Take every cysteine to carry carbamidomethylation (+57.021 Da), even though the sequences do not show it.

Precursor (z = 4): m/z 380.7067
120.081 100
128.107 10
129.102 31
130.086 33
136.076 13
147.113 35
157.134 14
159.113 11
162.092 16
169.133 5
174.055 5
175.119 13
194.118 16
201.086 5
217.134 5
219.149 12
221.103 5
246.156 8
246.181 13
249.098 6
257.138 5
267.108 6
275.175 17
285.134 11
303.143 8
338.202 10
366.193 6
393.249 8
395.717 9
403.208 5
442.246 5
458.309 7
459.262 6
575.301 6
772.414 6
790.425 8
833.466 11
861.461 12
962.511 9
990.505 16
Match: [Delta:H(2)C(2)]-LYRPFSAEHFVK
How sure: 0.85
Modified residues: an acetaldehyde adduct on the N-terminus; Calculated mass: 1518.7983 Da; Mass error: -0.4 ppm; Explained intensity: 68%; Cleavages seen: 6 of 11; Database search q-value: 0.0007; Protein match: Pyruvate ferredoxin/flavodoxin oxidoreductase family protein (TDE_0665, Q73PY0); Protein's organism: Treponema denticola; Measured neutral mass: 1518.798 Da; Order taken from the database: L1-S6
Peak labels: 120.081 = F immonium, 129.102 = y1-H2O, 130.086 = y1-NH3, 136.076 = Y immonium, 147.113 = y1, 201.086 = internal-AE, 246.181 = y2, 249.098 = internal-EH-H2O, 257.138 = internal-HF-CO, 267.108 = internal-EH, 275.175 = a2, 285.134 = internal-HF, 393.249 = y3, 395.717 = b6++, 442.246 = b3-NH3, 772.414 = b6-H2O, 790.425 = b6, 833.466 = a7, 861.461 = b7, 962.511 = a8, 990.505 = b8

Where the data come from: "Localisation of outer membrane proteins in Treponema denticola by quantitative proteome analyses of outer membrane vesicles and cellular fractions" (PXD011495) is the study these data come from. Taxonomy: Treponema denticola ATCC 35405. The sample: strain: ATCC 35405. The peptides result from digestion with trypsin. Note that the instrument was Q Exactive.